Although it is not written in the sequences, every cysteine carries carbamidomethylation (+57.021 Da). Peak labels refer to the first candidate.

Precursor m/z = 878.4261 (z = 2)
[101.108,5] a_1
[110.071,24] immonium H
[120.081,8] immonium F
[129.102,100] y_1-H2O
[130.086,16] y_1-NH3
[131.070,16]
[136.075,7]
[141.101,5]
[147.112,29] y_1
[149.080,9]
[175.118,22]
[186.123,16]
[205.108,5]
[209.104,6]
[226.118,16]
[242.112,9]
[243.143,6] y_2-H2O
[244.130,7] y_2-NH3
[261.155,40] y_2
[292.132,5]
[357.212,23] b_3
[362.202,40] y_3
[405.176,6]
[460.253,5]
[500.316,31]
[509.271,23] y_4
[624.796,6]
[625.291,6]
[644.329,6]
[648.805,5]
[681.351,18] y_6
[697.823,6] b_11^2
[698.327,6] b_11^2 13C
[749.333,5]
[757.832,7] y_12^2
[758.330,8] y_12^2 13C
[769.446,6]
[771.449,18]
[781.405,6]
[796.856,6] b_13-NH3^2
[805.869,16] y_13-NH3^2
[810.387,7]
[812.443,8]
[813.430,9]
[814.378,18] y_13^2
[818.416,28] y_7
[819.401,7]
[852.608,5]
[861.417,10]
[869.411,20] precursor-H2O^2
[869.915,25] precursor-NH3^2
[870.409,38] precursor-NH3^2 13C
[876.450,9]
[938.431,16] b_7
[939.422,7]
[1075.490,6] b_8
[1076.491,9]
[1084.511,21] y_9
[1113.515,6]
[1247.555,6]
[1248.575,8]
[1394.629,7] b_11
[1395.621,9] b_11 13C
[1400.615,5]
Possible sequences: {"KLDEWHEHTAFTNK": "99%"}
Precursor error: +0.0 ppm | Intensity explained: 65% | Bonds covered: 10 of 13 | Taxon: Homo sapiens | Observed mass: 1754.838 Da | Order not shown by the fragments: E4-W5, H6-E7, T9-A10

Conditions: The material is from Homo sapiens. Conditions of this sample: run type: fraction series; strain: MHCC97H; material: cells; health: hepatocellular carcinoma; method: Q Exactive, data-dependent LC-MS/MS. Fragmentation = HCD.